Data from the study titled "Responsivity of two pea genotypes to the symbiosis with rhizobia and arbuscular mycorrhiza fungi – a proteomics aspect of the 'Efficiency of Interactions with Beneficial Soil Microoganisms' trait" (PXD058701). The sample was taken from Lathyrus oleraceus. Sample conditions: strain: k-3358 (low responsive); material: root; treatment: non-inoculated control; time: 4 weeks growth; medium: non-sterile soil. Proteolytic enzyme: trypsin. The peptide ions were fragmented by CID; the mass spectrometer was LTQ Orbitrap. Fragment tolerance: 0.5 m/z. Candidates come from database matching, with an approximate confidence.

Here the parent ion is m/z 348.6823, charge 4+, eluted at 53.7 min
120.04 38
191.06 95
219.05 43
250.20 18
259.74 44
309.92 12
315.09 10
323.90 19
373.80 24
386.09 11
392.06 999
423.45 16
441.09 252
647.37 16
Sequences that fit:
1. AFGRDVVEAHYK: 0.99
Mods: none; Formula: C63H94N18O18; Calculated monoisotopic mass: 1390.6993 Da; Error: +0.5 ppm; Explained intensity: 92%; Bond coverage: 3 of 11; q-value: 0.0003; Precursor neutral mass: 1390.700 Da
Annotated peaks: 392.06 y10 3+, 441.09 y11 3+, 191.06 a2, 259.74 y4 2+, 219.05 b2, 120.04 imm(F)